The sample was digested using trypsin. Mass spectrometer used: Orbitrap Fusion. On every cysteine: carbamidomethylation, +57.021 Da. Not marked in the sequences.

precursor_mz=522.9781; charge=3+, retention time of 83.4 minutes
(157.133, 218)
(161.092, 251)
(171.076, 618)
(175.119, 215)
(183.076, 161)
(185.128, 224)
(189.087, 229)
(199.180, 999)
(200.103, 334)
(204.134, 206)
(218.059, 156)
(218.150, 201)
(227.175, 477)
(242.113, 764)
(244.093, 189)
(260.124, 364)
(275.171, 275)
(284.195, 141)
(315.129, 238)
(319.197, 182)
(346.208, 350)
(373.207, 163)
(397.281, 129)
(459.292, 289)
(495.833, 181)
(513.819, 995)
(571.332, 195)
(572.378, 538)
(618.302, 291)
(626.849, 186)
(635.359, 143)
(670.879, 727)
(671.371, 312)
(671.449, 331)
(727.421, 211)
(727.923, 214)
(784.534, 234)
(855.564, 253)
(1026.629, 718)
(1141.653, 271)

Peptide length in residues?
14 residues in total.

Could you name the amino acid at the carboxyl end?
K, lysine.

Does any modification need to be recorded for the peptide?
Modifications to report: none.

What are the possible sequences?
ILAQDPVLRLETAK (near certain)

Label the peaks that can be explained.
157.13: internal-LA-CO | 185.13: internal-LA | 199.18: a2 | 200.10: internal-AQ | 218.15: y2 | 227.18: b2 | 244.09: internal-QD | 315.13: internal-AQD | 319.20: y3 | 513.82: y9++ | 571.33: y10++ | 626.85: y11-NH3++ | 635.36: y11++ | 670.88: y12++ | 727.42: y13++ | 727.92: y13++ 13C | 1026.63: y9 | 1141.65: y10

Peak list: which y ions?
y2, y3, y9, y10, y11, y12 and y13.

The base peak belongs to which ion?
m/z 199.180 is assigned as a2, that is, the first 2 residues (IL), charge 1+, minus CO.

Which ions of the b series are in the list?
b2.